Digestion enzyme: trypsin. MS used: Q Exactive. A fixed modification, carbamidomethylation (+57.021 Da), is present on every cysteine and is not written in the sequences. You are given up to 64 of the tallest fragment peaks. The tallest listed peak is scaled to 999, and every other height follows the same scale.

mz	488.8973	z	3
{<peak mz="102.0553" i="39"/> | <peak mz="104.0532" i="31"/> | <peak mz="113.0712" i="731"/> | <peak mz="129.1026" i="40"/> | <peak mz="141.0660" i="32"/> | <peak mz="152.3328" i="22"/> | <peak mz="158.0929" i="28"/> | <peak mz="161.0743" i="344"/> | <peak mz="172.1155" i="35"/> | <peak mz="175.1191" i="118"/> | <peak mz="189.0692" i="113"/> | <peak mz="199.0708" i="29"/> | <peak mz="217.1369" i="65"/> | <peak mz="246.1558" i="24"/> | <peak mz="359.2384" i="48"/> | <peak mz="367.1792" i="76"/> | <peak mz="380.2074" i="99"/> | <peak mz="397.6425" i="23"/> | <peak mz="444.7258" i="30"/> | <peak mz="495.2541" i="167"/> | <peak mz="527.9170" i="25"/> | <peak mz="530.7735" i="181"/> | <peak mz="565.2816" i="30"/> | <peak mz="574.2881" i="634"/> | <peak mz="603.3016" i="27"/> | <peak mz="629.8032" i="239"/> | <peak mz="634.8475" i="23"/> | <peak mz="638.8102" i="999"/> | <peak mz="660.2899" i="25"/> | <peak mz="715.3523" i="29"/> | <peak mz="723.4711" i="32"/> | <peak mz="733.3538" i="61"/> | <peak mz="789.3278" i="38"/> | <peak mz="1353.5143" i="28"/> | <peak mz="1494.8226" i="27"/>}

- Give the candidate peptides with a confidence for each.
  GMESATERDELAR
Assignment confidence: 99%

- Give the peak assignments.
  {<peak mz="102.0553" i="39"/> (Imm-E) | <peak mz="104.0532" i="31"/> (Imm-M) | <peak mz="113.0712" i="731"/> (unassigned) | <peak mz="129.1026" i="40"/> (unassigned) | <peak mz="141.0660" i="32"/> (unassigned) | <peak mz="152.3328" i="22"/> (unassigned) | <peak mz="158.0929" i="28"/> (y1-NH3+) | <peak mz="161.0743" i="344"/> (a2+) | <peak mz="172.1155" i="35"/> (unassigned) | <peak mz="175.1191" i="118"/> (y1+) | <peak mz="189.0692" i="113"/> (b2+) | <peak mz="199.0708" i="29"/> (unassigned) | <peak mz="217.1369" i="65"/> (unassigned) | <peak mz="246.1558" i="24"/> (y2+) | <peak mz="359.2384" i="48"/> (y3+) | <peak mz="367.1792" i="76"/> (unassigned) | <peak mz="380.2074" i="99"/> (y6++) | <peak mz="397.6425" i="23"/> (unassigned) | <peak mz="444.7258" i="30"/> (y7++) | <peak mz="495.2541" i="167"/> (y8++) | <peak mz="527.9170" i="25"/> (unassigned) | <peak mz="530.7735" i="181"/> (y9++) | <peak mz="565.2816" i="30"/> (y10-H2O++) | <peak mz="574.2881" i="634"/> (y10++) | <peak mz="603.3016" i="27"/> (y5+) | <peak mz="629.8032" i="239"/> (y11-H2O++) | <peak mz="634.8475" i="23"/> (unassigned) | <peak mz="638.8102" i="999"/> (y11++) | <peak mz="660.2899" i="25"/> (unassigned) | <peak mz="715.3523" i="29"/> (unassigned) | <peak mz="723.4711" i="32"/> (unassigned) | <peak mz="733.3538" i="61"/> (unassigned) | <peak mz="789.3278" i="38"/> (unassigned) | <peak mz="1353.5143" i="28"/> (unassigned) | <peak mz="1494.8226" i="27"/> (unassigned)}